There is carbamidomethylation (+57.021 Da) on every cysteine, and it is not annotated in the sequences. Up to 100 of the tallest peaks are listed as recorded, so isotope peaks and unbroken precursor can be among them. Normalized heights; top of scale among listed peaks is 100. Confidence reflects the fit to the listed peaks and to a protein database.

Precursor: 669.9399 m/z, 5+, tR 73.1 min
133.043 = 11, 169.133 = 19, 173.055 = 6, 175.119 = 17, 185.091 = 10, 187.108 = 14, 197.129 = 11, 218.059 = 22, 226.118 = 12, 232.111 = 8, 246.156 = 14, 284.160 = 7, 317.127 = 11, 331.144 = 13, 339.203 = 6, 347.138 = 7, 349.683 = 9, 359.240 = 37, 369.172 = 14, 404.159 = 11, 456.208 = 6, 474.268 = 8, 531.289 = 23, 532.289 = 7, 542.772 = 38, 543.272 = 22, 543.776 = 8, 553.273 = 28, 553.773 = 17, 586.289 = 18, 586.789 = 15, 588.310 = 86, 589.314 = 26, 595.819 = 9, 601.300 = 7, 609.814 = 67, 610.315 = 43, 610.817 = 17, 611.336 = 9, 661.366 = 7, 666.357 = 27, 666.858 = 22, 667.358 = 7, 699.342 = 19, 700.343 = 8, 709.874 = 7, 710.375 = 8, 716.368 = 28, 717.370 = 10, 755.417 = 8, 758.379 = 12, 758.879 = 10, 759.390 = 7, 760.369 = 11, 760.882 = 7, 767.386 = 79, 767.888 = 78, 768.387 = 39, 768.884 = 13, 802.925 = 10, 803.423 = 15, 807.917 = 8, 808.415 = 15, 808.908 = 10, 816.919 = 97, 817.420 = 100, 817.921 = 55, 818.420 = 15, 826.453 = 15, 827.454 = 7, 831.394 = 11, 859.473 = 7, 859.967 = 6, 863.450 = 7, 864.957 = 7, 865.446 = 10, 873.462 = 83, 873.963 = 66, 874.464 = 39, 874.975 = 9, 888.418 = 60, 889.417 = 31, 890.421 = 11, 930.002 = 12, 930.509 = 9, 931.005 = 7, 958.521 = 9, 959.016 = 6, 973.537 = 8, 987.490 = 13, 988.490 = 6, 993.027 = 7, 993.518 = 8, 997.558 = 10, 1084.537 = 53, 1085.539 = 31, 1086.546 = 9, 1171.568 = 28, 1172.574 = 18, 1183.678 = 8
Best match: KRHPDLDENLISDVILGCVSPVGDQGGDIAR
Reliability: 99%
Modified residues: only the fixed ones | Formula: C141H233N43O49S | Error: -4.5 ppm | Matched intensity: 90% | Bonds covered: 21 of 30 | Precursor neutral mass: 3344.663 Da
Fragment matches: 175.119 = y1, 246.156 = y2, 359.240 = y3, 474.268 = y4, 531.289 = y5, 588.310 = y6, 716.368 = y7, 831.394 = y8, 888.418 = y9, 987.490 = y10, 1084.537 = y11, 542.772 = y11^2, 1171.568 = y12, 586.289 = y12^2, 553.273 = b9^2, 609.814 = b10^2, 666.357 = b11^2, 709.874 = b12^2, 767.386 = b13^2, 816.919 = b14^2, 873.462 = b15^2, 930.002 = b16^2, 958.521 = b17^2, 699.342 = y7-17, 349.683 = y7-18^2, 601.300 = b10-17^2, 758.379 = b13-18^2, 807.917 = b14-18^2, 808.415 = b14-17^2, 169.133 = int PV-28, 173.055 = int GD, 185.091 = int SP, 187.108 = int VS, 197.129 = int PV, 218.059 = int GC, 284.160 = int VSP, 317.127 = int GCV, 331.144 = int LGC, 347.138 = int CVS, 369.172 = int PVGD, 404.159 = int GCVS, 133.043 = immonium C(cam), 532.289 = y5 isotope, 543.272 = y11^2 isotope, 543.776 = y11^2 2nd isotope, 553.773 = b9^2 isotope, 586.789 = y12^2 isotope, 589.314 = y6 isotope, 610.315 = b10^2 isotope, 610.817 = b10^2 2nd isotope, 666.858 = b11^2 isotope, 667.358 = b11^2 2nd isotope, 700.343 = y7-17 isotope, 710.375 = b12^2 isotope, 717.370 = y7 isotope, 758.879 = b13-18^2 isotope, 759.390 = b13-18^2 2nd isotope, 767.888 = b13^2 isotope, 768.387 = b13^2 2nd isotope, 768.884 = b13^2 3rd isotope, 808.908 = b14-17^2 isotope, 817.420 = b14^2 isotope, 817.921 = b14^2 2nd isotope, 818.420 = b14^2 3rd isotope, 873.963 = b15^2 isotope, 874.464 = b15^2 2nd isotope, 874.975 = b15^2 3rd isotope, 889.417 = y9 isotope, 890.421 = y9 2nd isotope, 930.509 = b16^2 isotope, 931.005 = b16^2 2nd isotope, 959.016 = b17^2 isotope, 988.490 = y10 isotope, 1085.539 = y11 isotope, 1086.546 = y11 2nd isotope, 1172.574 = y12 isotope

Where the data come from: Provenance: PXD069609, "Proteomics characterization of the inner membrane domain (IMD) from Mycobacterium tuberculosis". The sample originates from Mycobacterium tuberculosis TBR27. Membrane domains of Mycobacterium tuberculosis were separated by sucrose density gradient into the inner membrane domain (IMD) and the conventional plasma membrane-cell wall fraction (PM-CW). Proteomes were compared in biological triplicates. A separate IP experiment used PyrD-HA to purify IMD vesicles, with wild-type as negative control. Experimental condition: material: inner membrane domain fraction; medium: Middlebrook 7H9 with OADC. Cleaved with trypsin. Spectra from Q Exactive.